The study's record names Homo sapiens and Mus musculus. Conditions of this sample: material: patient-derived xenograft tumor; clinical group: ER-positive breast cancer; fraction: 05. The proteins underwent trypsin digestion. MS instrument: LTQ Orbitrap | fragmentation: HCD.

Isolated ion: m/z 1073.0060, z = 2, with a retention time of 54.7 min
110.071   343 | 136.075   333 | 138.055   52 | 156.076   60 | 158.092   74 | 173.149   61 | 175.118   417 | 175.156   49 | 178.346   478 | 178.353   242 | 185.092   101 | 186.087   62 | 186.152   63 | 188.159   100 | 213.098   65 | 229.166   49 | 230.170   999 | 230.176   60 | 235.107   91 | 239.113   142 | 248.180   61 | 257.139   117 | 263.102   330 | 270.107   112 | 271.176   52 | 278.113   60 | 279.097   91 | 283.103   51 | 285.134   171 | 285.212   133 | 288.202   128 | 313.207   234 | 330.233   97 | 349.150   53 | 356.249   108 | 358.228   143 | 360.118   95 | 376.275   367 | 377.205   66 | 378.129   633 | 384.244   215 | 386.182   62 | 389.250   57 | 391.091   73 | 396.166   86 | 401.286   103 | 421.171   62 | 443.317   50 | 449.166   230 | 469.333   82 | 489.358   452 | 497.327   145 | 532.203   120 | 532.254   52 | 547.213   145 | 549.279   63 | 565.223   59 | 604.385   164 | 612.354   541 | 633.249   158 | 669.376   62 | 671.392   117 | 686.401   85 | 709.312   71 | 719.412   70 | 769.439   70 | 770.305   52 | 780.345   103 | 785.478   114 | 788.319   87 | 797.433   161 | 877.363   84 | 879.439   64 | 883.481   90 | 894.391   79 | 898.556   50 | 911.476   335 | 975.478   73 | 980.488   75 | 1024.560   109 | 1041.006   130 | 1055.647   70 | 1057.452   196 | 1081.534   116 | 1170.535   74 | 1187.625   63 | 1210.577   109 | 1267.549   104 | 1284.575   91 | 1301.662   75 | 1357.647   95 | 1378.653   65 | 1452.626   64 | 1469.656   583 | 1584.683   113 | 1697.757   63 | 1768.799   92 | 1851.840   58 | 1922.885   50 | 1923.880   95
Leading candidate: [TMT6plex]-M[Oxidation]ALDGQNIYNAC[Carbamidomethyl]C[Carbamidomethyl]TLR
Probability: 99%
Elemental formula: C85[13C]4H146N25[15N]O29S3
Theoretical neutral mass: 2144.0016 Da
Precursor mass error: -1.9 ppm
Intensity explained: 42%
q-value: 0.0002
Observed mass: 2143.997 Da
Labelled peaks: Y immonium 136.075, y1-17 158.092, y1 175.118, tag ion 230.170, y2-17 271.176, y2 288.202, int YNA 349.150, b1 377.205, b2-64 384.244, y3 389.250, b3-64 497.327, y4-17 532.254, y4 549.279, b4-64 612.354, b5-64 669.376, y5 709.312, y6 780.345, b6-64 797.433, y7-17 877.363, y7 894.391, b7-64 911.476, b7 975.478, b8-64 1024.560, precursor-64^2 1041.006, y8 1057.452, y9 1170.535, b9-64 1187.625, y10-17 1267.549, y10 1284.575, b10-64 1301.662, y12-17 1452.626, y12 1469.656, y13 1584.683, y14 1697.757, y15 1768.799